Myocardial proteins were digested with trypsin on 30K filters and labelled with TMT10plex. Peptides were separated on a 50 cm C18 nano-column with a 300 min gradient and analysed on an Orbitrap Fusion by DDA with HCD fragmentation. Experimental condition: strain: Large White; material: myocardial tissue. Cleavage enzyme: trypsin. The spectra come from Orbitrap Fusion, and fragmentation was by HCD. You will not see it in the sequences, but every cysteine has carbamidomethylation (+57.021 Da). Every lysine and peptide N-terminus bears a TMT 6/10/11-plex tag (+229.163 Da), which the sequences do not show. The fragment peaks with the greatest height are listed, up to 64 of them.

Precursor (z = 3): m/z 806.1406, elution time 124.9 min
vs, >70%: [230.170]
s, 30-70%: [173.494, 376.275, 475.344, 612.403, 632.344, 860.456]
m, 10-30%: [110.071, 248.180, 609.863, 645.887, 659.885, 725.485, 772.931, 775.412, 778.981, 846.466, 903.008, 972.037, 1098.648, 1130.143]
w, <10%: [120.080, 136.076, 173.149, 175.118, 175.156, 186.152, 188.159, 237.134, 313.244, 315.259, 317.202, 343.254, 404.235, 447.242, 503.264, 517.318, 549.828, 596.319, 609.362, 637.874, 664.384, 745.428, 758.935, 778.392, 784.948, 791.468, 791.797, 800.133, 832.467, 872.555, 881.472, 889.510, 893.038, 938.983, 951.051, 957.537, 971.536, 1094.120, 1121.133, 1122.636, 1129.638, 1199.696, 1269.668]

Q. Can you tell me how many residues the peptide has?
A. 15 amino acid residues.

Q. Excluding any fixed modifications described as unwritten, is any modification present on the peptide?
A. Modifications to report: none.

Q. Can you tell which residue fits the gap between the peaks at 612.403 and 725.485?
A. Gap of 113.082 observed, consistent with residue mass 113.084 for leucine or isoleucine (L/I).

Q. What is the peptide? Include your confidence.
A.
#1 SSLDLDKTPEFLHVK, probability 0.99

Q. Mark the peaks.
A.
- intact tag, 230.170
- y1+, 376.275
- b4+, 632.344
- y2+, 475.344
- b6+, 860.456
- y3+, 612.403
- imm. H, 110.071
- y9++, 778.981
- y7+, 1098.648
- b10++, 772.931
- b11++, 846.466
- b12++, 903.008
- b8++, 659.885
- b13++ 13C, 972.037
- b7++ 13C, 609.863
- y4+, 725.485
- b13++, 971.536
- b7++, 609.362
- b2+, 404.235
- b1+, 317.202
- imm. F, 120.080
- y5+, 872.555
- b5+, 745.428
- a6+, 832.467
- precursor-H2O+++, 800.133
- y11++, 893.038
- b3+, 517.318
- y7++, 549.828
- int. HV, 237.134
- y8+, 1199.696

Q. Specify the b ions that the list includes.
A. b1, b2, b3, b4, b5, b6, b7, b8, b10, b11, b12 and b13.

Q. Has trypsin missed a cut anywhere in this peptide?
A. The sequence shows 1: after K7.

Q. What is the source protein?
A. Nebulette (NEBL, A0A8D1UAW1), residues 386 to 400 (not unique: other genes encoding it, 18).